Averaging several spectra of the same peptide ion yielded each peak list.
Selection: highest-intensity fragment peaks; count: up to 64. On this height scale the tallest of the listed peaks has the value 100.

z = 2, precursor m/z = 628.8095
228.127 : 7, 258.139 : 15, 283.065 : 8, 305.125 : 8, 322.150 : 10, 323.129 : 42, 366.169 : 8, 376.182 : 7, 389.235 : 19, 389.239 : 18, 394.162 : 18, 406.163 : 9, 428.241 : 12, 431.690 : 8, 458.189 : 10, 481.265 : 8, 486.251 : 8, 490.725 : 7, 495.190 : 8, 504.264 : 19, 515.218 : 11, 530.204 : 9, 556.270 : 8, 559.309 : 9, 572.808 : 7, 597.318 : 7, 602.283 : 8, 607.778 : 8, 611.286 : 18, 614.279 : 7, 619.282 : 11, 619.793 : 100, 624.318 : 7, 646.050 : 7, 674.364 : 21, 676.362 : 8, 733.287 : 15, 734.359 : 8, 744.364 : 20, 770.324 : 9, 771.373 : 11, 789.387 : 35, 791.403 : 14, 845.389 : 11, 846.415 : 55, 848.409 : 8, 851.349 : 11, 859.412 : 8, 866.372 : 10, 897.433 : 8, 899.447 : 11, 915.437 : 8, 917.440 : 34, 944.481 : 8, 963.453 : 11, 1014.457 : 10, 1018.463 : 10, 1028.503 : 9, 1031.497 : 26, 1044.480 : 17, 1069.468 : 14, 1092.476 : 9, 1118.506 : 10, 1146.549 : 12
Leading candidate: QPNAGN[Deamidated]GLDLEK (confidence 99%)
Calculated monoisotopic mass: 1255.6044 Da
Bond coverage: 7 of 11
Peak annotations:
- 619.793: p-H2O++
- 846.415: y8+
- 323.129: b3-NH3+
- 789.387: y7+
- 917.440: y9+
- 1031.497: y10+
- 674.364: y6+
- 504.264: y4+
- 389.239: y3+
- 394.162: b4-NH3+
- 258.139: y2-H2O+
- 963.453: b10-H2O+
- 771.373: y7-H2O+
- 899.447: y9-H2O+
- 851.349: b9-NH3+
- 322.150: b3-H2O+
- 1014.457: y10-NH3+
- 1092.476: b11-H2O+
- 486.251: y4-H2O+
- 556.270: y11-NH3++

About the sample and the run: The biological source of the sample is Zea mays. Fragmentation: CID.